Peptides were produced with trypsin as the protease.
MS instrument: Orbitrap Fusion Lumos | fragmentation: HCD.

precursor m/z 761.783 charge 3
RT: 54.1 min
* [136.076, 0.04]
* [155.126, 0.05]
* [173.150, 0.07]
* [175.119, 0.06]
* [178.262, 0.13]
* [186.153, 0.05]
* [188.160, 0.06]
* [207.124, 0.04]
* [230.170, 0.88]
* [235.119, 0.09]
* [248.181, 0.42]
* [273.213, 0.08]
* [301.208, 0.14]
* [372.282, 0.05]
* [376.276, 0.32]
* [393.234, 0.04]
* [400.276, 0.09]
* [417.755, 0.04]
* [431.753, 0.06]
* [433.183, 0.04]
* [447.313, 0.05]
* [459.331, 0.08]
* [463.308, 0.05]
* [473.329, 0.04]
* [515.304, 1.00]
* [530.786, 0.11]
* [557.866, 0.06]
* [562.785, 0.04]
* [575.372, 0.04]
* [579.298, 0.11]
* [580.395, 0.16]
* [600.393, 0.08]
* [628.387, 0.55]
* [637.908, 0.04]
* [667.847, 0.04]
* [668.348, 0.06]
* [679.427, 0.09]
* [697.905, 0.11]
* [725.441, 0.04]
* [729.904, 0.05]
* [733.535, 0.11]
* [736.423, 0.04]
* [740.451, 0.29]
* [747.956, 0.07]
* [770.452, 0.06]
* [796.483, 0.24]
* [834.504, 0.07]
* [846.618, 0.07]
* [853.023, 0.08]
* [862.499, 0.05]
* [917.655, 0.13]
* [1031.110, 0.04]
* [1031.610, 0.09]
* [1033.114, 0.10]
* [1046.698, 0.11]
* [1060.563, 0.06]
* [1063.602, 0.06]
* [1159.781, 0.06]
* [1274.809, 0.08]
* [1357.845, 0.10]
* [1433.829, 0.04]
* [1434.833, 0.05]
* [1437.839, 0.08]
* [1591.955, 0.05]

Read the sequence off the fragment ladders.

The neutral mass calculated from the precursor m/z 761.783 and charge 3+ is 2282.327 Da.

Here is the y series, read from the C-terminus and starting from water plus a proton (19.018):
y1 376.276: +357.258 = K(+229.16)
y2 733.535: +357.259 = K(+229.16)
y3 846.618: +113.083 = L/I
y4 917.655: +71.037 = A
y5 1046.698: +129.043 = E
y6 1159.781: +113.083 = L/I
y7 1274.809: +115.028 = D
Whole peptide (MH+) minus the last y ion: 1008.53 = a stretch that the mass alone does not identify

b series from the N-terminal end, starting value H+ (1.007):
b1 301.208: +300.201 = A with the terminal +229.16
b2 400.276: +99.068 = V
b3 515.304: +115.028 = D
b4 628.387: +113.083 = L/I
b5 725.441: +97.054 = P
b6 862.499: +137.058 = H

Across the two ladders, b 862.499 to the complement of y 1274.809: 147.03 = M(+15.99)

Sequence matched: (+229.16)-AVDIPHM(+15.99)DIEALK(+229.16)K(+229.16) (theoretical mass 2282.328 Da). Telling L from I takes more than these masses.

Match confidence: near certain
Assigned peaks:
ion	m/z
y1	376.276
y2	733.535
y3	846.618
y4	917.655
y4(2+)	459.331
y5	1046.698
y6	1159.781
y6(2+)	580.395
y7	1274.809
y7(2+)	637.908
b1	301.208
b2	400.276
b3	515.304
b4	628.387
b5	725.441
b6	862.499
b6(2+)	431.753
b8(2+)	562.785
y8-64	1357.845
y10-64	1591.955
b8-64	1060.563
a1	273.213
a2	372.282
a4	600.393
a6	834.504
precursor-64(3+)	740.451
internal PH-28	207.124
internal PH	235.119
intact tag	230.170